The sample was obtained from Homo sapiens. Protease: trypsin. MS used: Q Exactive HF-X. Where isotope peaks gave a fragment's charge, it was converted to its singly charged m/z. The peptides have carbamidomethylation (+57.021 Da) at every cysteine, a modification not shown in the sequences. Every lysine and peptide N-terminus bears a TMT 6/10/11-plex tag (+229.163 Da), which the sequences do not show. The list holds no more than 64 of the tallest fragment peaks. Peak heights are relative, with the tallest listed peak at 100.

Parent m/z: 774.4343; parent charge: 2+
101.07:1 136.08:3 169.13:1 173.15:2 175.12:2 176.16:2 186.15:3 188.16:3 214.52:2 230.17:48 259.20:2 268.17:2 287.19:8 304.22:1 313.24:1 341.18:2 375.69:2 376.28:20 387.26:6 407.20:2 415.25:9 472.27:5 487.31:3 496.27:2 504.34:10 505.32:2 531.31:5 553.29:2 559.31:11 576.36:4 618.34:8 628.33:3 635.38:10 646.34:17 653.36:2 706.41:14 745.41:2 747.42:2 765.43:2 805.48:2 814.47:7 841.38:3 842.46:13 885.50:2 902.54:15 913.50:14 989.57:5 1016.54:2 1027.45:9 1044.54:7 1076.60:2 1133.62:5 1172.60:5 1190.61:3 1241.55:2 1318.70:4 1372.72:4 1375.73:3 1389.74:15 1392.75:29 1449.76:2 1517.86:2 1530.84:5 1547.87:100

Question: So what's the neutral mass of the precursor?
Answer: Multiplying (m/z − 1.00728) by 2 gives a neutral mass of 1546.854 Da.

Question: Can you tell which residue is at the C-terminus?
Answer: Lysine [K].

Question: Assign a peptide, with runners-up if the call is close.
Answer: GQGSSPVAMQK
Match probability: 0.99

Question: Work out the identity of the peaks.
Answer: 1547.87 (parent), 230.17 (cleaved tag), 376.28 (y1), 646.34 (b5), 902.54 (y6), 913.50 (b8), 706.41 (y4), 842.46 (b7), 559.31 (b4), 504.34 (y2), 635.38 (y3), 415.25 (b2), 618.34 (a5), 287.19 (b1), 1044.54 (b9), 814.47 (a7), 387.26 (a2), 472.27 (b3), 531.31 (a4), 1172.60 (b10), 1133.62 (y9), 989.57 (y7), 628.33 (b5-H2O), 487.31 (y2-NH3), 259.20 (a1), 885.50 (y6-NH3), 765.43 (parent-H2O^2), 268.17 (internal PVA), 805.48 (y5), 1076.60 (y8), 1016.54 (a9), 101.07 (immonium Q)

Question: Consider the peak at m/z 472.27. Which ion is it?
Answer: m/z 472.27 = b3; the first 3 residues (GQG), charge 1+.

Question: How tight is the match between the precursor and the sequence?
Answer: The mass error is -0.2 ppm, as the calculated m/z is 774.4344.